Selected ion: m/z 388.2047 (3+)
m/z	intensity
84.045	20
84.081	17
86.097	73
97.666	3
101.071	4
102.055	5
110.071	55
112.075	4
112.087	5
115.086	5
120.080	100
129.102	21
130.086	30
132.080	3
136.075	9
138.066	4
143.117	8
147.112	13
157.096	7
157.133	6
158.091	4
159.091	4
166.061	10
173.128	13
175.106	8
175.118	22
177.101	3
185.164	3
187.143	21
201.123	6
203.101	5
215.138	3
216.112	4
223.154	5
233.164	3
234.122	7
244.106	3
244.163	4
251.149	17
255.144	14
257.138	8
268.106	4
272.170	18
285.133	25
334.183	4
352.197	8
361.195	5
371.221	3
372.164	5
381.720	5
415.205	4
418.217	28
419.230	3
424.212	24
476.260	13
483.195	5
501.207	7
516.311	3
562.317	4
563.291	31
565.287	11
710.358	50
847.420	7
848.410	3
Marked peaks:
ion	m/z
y1+	175.118
y2+	272.170
y4+	476.260
y5+	563.291
y6+	710.358
y7+	847.420
y7++	424.212
b2+	203.101
y1-NH3+	158.091
y2-NH3+	255.144
y7-H2O++	415.205
a2+	175.106
internal-TL-CO	187.143
internal-TL	215.138
internal-LH-CO	223.154
internal-LH	251.149
internal-HF-CO	257.138
internal-HF	285.133
internal-TLH-H2O	334.183
internal-TLH	352.197
internal-HFS	372.164
imm. L/I	86.097
imm. H	110.071
imm. R-NH3	112.087
imm. F	120.080
Peptide: TTLHFSGFPR
Confidence: high
Formula: C54H79N15O14 | Calculated mass: 1161.5931 Da | Mass error: -0.7 ppm | Matched intensity: 64% | Bonds covered: 7 of 9

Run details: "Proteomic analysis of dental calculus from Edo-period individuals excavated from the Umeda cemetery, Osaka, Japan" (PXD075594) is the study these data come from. Experimental condition: organism: Homo sapiens; material: dental calculus (archaeological). The protein sample was treated with trypsin for digestion. Tandem mass spectra were obtained on Q Exactive Plus by means of HCD fragmentation.